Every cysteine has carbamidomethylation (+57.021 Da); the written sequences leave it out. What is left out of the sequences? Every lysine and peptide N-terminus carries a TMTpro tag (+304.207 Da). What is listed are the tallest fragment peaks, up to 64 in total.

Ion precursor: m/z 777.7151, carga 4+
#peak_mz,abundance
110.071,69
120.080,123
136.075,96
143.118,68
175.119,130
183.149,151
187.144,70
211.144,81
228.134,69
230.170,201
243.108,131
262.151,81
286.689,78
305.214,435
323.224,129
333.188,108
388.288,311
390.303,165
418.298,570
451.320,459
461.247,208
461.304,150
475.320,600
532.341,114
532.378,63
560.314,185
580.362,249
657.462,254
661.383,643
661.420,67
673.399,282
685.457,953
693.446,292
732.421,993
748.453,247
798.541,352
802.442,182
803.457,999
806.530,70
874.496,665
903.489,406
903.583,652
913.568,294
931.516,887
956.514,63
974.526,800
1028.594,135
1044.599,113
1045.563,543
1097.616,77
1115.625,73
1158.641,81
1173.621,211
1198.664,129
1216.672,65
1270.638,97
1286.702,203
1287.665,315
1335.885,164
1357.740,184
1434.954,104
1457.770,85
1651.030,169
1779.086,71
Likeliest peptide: IGPILDN(+0.98)STLQSEVKPILEK
How sure: 99%
Elemental formula: C122[13C]21H242N26[15N]6O42
Error: +0.1 ppm
Share of listed intensity explained: 39%
Backbone bonds with an ion: 17 of 19
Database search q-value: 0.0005
Protein: Serine/threonine-protein phosphatase 2A 65 kDa regulatory subunit A alpha isoform (Ppp2r1a, Q76MZ3)
Residues: 547-566
Neutral mass: 3106.831 Da
Residues the ladder does not order: P3-I4, S12-E13
Ions assigned: [(451.320, "y1"), (580.362, "y2"), (693.446, "y3"), (806.530, "y4"), (903.583, "y5"), (1335.885, "y6"), (1434.954, "y7"), (1651.030, "y9"), (1779.086, "y10"), (418.298, "b1"), (475.320, "b2"), (685.457, "b4"), (798.541, "b5"), (913.568, "b6"), (1028.594, "b7"), (1115.625, "b8"), (1216.672, "b9"), (1097.616, "b8-H2O"), (1198.664, "b9-H2O"), (390.303, "a1"), (657.462, "a4"), (661.420, "int. EVK"), (748.453, "int. SEVK"), (305.214, "whole tag")]

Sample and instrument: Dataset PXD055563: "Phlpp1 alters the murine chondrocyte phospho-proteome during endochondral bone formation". The sample analysed here came from Mus musculus. Sample conditions: material: chondrocytes; extract: total protein (unenriched); fraction: 08. Protein digestion was performed with trypsin. MS/MS acquired on Orbitrap Fusion Lumos.